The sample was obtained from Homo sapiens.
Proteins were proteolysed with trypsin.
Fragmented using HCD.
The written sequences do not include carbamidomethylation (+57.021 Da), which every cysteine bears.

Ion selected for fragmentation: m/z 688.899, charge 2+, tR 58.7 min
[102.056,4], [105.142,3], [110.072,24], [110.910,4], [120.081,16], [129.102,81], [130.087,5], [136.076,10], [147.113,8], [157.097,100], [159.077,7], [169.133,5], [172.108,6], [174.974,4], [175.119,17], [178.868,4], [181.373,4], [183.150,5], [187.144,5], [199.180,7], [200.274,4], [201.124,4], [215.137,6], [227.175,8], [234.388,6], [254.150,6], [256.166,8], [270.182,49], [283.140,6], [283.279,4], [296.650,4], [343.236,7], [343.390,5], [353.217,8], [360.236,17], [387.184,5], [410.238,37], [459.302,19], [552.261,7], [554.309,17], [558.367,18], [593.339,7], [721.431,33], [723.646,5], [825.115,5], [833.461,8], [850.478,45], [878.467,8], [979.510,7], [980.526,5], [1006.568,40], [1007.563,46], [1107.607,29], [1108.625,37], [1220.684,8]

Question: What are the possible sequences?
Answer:
1. [Carbamyl]-LLTGVEYVVGRK (confidence 99%)

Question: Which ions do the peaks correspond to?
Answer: 147.113 is y1; 360.236 is y3; 459.302 is y4; 558.367 is y5; 721.431 is y6; 850.478 is y7; 1006.568 is y9; 1107.607 is y10; 554.309 is y10 2+; 1220.684 is y11; 157.097 is b1; 270.182 is b2; 130.087 is y1-NH3; 833.461 is y7-NH3; 353.217 is b3-H2O; 410.238 is b4-H2O; 129.102 is a1; 343.236 is a3; 159.077 is TG internal; 187.144 is LT-CO internal; 215.137 is LT internal; 256.166 is VVG internal; 387.184 is TGVE internal; 102.056 is E immonium; 136.076 is Y immonium; 1007.563 is y9 iso1

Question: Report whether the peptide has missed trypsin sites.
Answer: The peptide has 1, after R11.

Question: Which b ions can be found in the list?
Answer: b1 and b2.

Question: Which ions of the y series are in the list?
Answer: y1, y3, y4, y5, y6, y7, y9, y10 and y11.